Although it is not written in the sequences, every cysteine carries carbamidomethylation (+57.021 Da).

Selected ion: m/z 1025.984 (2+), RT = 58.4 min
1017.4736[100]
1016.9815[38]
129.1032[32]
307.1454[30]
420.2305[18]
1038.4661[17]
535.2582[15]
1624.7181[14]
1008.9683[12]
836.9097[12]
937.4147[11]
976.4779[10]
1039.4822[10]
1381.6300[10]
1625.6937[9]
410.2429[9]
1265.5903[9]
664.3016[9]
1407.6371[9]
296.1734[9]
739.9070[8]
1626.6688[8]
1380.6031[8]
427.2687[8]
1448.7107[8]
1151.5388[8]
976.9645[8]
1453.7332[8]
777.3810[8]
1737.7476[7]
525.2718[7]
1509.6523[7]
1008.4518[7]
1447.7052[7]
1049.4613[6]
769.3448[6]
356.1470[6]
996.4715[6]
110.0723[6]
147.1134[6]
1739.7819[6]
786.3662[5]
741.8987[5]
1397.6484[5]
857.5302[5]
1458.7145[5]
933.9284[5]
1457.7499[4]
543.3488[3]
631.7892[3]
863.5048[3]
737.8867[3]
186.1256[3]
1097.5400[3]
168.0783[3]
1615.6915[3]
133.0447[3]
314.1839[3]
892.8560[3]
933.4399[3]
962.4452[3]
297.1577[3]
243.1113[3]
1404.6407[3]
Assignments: 1017.4736 (precursor-NH3^2); 1016.9815 (precursor-H2O^2); 129.1032 (y1-H2O); 307.1454 (y2); 420.2305 (y3); 1038.4661 (y8); 535.2582 (y4); 937.4147 (y7); 410.2429 (b4-NH3); 1265.5903 (y10); 664.3016 (y5); 296.1734 (b3-H2O); 1380.6031 (y11); 427.2687 (b4); 1151.5388 (y9); 777.3810 (y6); 525.2718 (b5-NH3); 1509.6523 (y12); 769.3448 (b7-NH3); 996.4715 (b9-NH3); 147.1134 (y1); 786.3662 (b7); 186.1256 (internal-GK); 168.0783 (b2-H2O); 133.0447 (Imm-C(cam)); 314.1839 (b3); 933.4399 (y15^2); 297.1577 (b3-NH3)
Candidate: QGKIDEDNLTCLEDLCK
Chance of being right: 0.99
Chemical formula: C83H139N23O33S2; Theoretical neutral mass: 2049.9347 Da; Intensity explained: 62%; Bonds covered: 15 of 16; Species: Homo sapiens; Precursor neutral mass: 2049.953 Da

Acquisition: The material is from Homo sapiens. The protease here was trypsin. Fragmentation by HCD.